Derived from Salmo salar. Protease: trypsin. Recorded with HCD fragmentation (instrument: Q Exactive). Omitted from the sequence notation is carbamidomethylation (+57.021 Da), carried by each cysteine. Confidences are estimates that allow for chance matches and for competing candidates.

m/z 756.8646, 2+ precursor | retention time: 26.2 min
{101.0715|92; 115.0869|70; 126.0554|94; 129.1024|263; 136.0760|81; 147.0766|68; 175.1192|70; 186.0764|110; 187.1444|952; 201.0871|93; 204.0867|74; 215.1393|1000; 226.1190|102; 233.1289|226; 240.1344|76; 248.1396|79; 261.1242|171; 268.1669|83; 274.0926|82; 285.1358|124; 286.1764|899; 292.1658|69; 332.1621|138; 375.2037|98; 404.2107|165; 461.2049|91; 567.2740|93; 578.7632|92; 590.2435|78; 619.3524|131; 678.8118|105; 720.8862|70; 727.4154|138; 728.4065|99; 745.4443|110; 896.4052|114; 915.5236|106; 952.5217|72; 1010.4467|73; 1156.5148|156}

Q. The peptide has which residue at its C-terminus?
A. Q, glutamine.

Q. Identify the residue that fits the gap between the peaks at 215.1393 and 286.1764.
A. Gap of 71.0371 observed, consistent with residue mass 71.0371 for alanine (A).

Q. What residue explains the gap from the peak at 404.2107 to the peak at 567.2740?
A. That is a gap of 163.0633, so it matches tyrosine (Y) (residue mass 163.0633).

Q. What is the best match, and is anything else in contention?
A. TLAAPYAEEYKEQ
Certainty: very high, 99%

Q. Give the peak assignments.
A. 147.0766 y1, 404.2107 y3, 567.2740 y4, 896.4052 y7, 1156.5148 y9, 578.7632 y9++, 215.1393 b2, 286.1764 b3, 268.1669 b3-H2O, 187.1444 a2, 201.0871 internal AE, 233.1289 internal PY-CO, 240.1344 internal AAP, 261.1242 internal PY, 292.1658 internal YK, 332.1621 internal APY, 461.2049 internal PYAE, 590.2435 internal PYAEE, 101.0715 imm Q, 136.0760 imm Y

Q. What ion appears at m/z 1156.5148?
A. m/z 1156.5148 is labelled y9, which refers to the last 9 residues (PYAEEYKEQ), charge 1+.

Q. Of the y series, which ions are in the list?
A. y1, y3, y4, y7 and y9.

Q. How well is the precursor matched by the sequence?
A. theoretical_mz=756.8645; error=+0.2 ppm.